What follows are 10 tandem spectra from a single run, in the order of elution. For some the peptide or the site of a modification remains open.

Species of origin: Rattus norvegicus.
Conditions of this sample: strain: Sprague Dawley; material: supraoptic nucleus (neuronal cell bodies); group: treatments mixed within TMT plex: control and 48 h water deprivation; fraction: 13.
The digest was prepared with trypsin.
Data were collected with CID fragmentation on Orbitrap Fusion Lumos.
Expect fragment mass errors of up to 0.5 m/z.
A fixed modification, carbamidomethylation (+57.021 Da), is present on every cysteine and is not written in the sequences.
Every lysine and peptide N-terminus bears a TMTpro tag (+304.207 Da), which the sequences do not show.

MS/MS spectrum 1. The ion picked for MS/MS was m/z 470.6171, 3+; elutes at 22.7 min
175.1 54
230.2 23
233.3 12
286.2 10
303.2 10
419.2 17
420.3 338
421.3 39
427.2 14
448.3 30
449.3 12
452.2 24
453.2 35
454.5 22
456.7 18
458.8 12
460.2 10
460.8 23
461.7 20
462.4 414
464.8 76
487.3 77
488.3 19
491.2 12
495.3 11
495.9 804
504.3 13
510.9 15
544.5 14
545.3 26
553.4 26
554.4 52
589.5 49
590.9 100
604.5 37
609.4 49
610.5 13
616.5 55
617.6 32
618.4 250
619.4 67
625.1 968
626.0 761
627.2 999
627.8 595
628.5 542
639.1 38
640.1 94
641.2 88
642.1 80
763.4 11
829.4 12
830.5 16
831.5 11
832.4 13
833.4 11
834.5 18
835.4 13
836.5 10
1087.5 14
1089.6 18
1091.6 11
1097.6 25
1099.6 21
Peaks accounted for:
  495.9 y6^2+
  462.4 b3^2+
  420.3 b1
  618.4 b6^2+
  487.3 y4
  464.8 precursor-H2O^3+
  175.1 y1
  554.4 b5^2+
  609.4 b6-H2O^2+
  421.3 b1 isotope
  545.3 b5-H2O^2+
  488.3 y4 isotope
Assignment: DAKPSQR
Probability correct: 0.90
Other possibilities: nothing close
Modified residues: only the fixed ones; Formula: C48[13C]14H106N14[15N]4O18; Monoisotopic mass: 1408.8284 Da; Mass error: +0.8 ppm; Taxon: Rattus norvegicus

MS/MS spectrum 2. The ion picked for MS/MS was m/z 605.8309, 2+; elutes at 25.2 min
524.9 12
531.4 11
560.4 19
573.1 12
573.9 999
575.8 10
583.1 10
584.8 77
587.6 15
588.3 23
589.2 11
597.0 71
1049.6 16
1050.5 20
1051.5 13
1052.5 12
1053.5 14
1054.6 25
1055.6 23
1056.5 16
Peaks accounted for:
  597.0 precursor-H2O^2+
Assignment: AQM[Oxidation]GSAGLR
Probability correct: 0.60
Other possibilities: nothing close

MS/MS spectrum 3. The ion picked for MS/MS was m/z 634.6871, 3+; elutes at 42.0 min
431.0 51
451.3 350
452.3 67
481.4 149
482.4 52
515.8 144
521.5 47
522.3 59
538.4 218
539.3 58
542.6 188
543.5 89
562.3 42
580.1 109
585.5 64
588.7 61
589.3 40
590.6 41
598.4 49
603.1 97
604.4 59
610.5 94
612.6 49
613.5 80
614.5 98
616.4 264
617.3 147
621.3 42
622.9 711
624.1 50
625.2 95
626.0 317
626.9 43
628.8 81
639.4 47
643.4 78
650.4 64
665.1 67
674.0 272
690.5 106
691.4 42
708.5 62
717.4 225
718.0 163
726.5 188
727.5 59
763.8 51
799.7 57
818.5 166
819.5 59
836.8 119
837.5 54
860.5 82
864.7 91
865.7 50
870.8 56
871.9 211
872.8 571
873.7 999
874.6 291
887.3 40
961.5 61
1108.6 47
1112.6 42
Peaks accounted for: none
Assignment: unknown

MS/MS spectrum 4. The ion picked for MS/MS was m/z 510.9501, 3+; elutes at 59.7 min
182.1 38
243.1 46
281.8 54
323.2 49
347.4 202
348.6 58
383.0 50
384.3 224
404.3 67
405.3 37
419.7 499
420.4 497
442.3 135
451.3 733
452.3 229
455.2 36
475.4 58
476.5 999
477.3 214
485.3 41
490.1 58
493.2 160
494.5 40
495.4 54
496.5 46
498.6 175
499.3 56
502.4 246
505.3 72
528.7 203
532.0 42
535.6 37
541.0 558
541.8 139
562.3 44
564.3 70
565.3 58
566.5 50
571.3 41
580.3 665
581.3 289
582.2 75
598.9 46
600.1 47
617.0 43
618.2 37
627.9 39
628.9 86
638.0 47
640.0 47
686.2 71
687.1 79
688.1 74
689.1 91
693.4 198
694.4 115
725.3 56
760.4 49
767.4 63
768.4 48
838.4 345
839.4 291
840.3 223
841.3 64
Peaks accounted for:
  476.5 y5^2+ or b5^2+
  451.3 y1
  580.3 y2 or b2
  541.0 b6^2+
  419.7 y4^2+
  838.4 y4
  347.4 b3^2+
  693.4 b3
  694.4 b3 isotope
Assignment: M[Oxidation]QLEEEK
Probability correct: 0.65
Other possibilities: EDM[Oxidation]AALEK - 0.15
Different peptides fit this precursor.

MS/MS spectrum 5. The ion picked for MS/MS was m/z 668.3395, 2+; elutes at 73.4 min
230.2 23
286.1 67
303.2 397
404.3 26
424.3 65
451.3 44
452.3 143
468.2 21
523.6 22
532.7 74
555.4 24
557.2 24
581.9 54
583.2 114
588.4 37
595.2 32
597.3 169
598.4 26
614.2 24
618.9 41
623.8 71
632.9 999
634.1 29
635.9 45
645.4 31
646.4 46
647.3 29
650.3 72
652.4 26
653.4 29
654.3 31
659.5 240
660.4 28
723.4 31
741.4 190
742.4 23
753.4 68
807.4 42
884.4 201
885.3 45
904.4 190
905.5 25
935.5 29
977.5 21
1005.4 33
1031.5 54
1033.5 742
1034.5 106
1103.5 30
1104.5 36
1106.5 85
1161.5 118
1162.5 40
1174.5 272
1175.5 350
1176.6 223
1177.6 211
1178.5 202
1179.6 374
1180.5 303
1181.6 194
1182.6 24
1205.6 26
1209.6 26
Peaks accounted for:
  1033.5 b6
  303.2 y2
  659.5 precursor-H2O^2+
  884.4 y7
  741.4 b4
  904.4 b5
  452.3 b1
  1161.5 b7
  583.2 b2
  1034.5 b6 isotope
  753.4 y6
  286.1 y2-NH3
  424.3 a1
  885.3 y7 isotope
  1162.5 b7 isotope
  1005.4 a6
  595.2 y4
  723.4 b4-H2O
  652.4 b3-H2O
  905.5 b5 isotope
  555.4 a2
  742.4 b4 isotope
Assignment: FMSAYEQR
Probability correct: 0.85
Other possibilities: nothing close
Modified residues: only the fixed ones; Formula: C53[13C]7H91N13[15N]2O17S; Monoisotopic mass: 1334.6614 Da; Mass error: +2.3 ppm

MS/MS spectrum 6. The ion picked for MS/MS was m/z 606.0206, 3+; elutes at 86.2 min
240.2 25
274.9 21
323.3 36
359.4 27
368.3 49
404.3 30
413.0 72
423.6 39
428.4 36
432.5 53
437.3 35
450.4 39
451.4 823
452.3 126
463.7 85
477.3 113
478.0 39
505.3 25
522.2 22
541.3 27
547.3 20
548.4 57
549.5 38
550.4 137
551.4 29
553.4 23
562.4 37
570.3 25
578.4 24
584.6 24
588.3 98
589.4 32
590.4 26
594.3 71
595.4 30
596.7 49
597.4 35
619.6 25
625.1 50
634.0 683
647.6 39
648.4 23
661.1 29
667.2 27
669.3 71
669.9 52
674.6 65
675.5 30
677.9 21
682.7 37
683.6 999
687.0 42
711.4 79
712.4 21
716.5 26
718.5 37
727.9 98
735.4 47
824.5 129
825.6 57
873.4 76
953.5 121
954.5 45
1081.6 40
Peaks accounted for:
  683.6 b10^2+
  451.4 y1
  634.0 b9^2+
  550.4 y2
  824.5 b5
  452.3 y1 isotope
  953.5 b6
  477.3 b6^2+
  711.4 b4
  825.6 b5 isotope
  548.4 b3
  432.5 y5^2+
  735.4 y4
  954.5 b6 isotope
  1081.6 b7
  718.5 y4-NH3
  404.3 b1
  551.4 y2 isotope
  541.3 b7^2+
  553.4 y7^2+
  712.4 b4 isotope
Assignment: VGSYLEQQGVK
Probability correct: 0.99
Other possibilities: nothing close
Modified residues: only the fixed ones; Formula: C69[13C]14H136N16[15N]4O24; Monoisotopic mass: 1815.0387 Da; Mass error: +0.7 ppm

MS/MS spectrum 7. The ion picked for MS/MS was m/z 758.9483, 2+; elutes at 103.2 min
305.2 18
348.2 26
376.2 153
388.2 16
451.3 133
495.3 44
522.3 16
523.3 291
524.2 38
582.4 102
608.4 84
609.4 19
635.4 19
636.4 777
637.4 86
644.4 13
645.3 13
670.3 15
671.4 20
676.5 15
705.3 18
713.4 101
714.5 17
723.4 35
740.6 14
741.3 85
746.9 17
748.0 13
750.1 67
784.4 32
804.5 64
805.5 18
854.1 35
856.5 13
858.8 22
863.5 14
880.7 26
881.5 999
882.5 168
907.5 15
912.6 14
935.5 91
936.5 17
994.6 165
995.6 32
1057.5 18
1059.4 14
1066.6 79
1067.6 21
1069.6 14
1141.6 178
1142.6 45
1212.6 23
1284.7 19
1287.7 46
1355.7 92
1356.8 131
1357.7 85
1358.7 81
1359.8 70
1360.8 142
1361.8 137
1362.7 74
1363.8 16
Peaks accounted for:
  881.5 y5
  636.4 b3
  523.3 b2
  1141.6 y7
  882.5 y5 isotope
  994.6 y6
  376.2 b1
  451.3 y1
  582.4 y2
  713.4 y3
  935.5 b6
  637.4 b3 isotope
  608.4 a3
  1066.6 b7
  750.1 precursor-H2O^2+
  804.5 b5
  1142.6 y7 isotope
  495.3 a2
  524.2 b2 isotope
  995.6 y6 isotope
  784.4 y4
  348.2 a1
  1067.6 b7 isotope
  805.5 b5 isotope
  714.5 y3 isotope
  936.5 b6 isotope
Assignment: AFLPAMMK
Probability correct: 0.99
Other possibilities: nothing close
Modified residues: only the fixed ones; Formula: C58[13C]14H119N11[15N]4O15S2; Monoisotopic mass: 1515.8803 Da; Mass error: +1.2 ppm

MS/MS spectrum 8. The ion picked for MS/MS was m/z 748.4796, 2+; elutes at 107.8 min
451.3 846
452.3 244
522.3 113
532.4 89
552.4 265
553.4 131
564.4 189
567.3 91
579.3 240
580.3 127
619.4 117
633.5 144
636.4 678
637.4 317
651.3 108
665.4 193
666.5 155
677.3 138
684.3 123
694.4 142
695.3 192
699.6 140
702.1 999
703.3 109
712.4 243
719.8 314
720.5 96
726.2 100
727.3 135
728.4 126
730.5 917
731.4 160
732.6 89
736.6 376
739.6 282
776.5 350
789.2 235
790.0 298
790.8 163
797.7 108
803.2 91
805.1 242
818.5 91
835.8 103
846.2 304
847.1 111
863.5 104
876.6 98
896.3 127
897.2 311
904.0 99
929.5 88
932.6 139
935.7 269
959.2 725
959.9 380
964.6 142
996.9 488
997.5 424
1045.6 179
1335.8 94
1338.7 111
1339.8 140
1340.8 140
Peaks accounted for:
  451.3 y1
  739.6 precursor-H2O^2+
  452.3 y1 isotope
  564.4 y2
  1045.6 b6
  633.5 b3
  964.6 y5
  932.6 b5
  863.5 y4
  532.4 b2
Assignment: NITLWLK
Probability correct: 0.75
Other possibilities: nothing close

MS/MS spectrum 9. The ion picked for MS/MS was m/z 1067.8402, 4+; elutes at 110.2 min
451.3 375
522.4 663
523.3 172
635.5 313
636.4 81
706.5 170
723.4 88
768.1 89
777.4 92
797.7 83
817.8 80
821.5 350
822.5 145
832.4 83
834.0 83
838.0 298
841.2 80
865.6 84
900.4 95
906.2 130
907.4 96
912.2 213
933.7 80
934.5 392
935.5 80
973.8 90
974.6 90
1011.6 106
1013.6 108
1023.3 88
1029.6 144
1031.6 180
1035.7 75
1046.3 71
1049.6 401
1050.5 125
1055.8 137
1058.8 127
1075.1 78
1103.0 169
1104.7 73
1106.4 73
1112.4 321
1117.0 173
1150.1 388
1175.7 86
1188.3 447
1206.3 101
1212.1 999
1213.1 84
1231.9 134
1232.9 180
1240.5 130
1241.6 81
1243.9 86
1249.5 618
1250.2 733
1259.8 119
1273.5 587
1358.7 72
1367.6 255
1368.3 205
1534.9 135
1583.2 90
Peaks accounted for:
  1212.1 b24^3+
  522.4 y2
  1273.5 b26^3+
  1188.3 b23^3+
  934.5 y6
  1150.1 b22^3+
  451.3 y1
  821.5 y5
  1112.4 b21^3+
  635.5 y3
  1367.6 b15^2+
  912.2 b15^3+
  523.3 y2 isotope
  706.5 y4
  822.5 y5 isotope
  1029.6 y7-H2O
  1055.8 b19^3+
  1534.9 y12
  1013.6 b3
  1583.2 b19^2+
  973.8 b17^3+
  768.1 y12^2+
  723.4 b4^2+
  832.4 y13^2+
  636.4 y3 isotope
  935.5 y6 isotope
  1104.7 y8
  1358.7 b15-H2O^2+
Assignment: KYLKPETEESLCQSQPSMDGILDAIAK
Probability correct: 0.98
Other possibilities: nothing close
Modified residues: only the fixed ones; Formula: C163[13C]28H315N37[15N]8O58S2; Monoisotopic mass: 4267.3226 Da; Mass error: +2.1 ppm; Taxon: Rattus norvegicus

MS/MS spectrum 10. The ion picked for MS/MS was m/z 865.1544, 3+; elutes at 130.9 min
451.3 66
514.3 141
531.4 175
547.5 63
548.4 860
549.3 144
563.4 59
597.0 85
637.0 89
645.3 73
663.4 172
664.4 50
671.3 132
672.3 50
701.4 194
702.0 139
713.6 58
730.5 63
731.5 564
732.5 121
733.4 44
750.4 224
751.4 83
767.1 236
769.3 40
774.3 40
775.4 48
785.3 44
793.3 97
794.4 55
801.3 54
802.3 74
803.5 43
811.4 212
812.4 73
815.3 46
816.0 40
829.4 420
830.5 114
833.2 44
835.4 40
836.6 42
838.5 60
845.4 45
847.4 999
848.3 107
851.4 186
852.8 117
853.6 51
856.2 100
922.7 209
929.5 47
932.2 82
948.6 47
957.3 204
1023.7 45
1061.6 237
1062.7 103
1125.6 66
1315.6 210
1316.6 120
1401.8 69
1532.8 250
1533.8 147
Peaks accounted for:
  548.4 y2
  731.5 b4
  1532.8 b11
  1061.6 y7
  767.1 b11^2+
  750.4 y4
  922.7 b14^2+
  957.3 b15-H2O^2+
  701.4 b10^2+
  851.4 y5
  531.4 b2
  663.4 y3
  1533.8 b11 isotope
  549.3 y2 isotope
  732.5 b4 isotope
  1062.7 y7 isotope
  637.0 b9^2+
  597.0 y8^2+
  751.4 y4 isotope
  932.2 y14^2+
  1401.8 b10
  451.3 y1
  1125.6 b8
  713.6 b4-H2O
  664.4 y3 isotope
Assignment: LLSLPPEAFEMPLTSDPK
Probability correct: 0.99
Other possibilities: nothing close
Modified residues: only the fixed ones; Formula: C107[13C]14H195N21[15N]4O34S; Monoisotopic mass: 2592.4370 Da; Mass error: +1.7 ppm; Taxon: Rattus norvegicus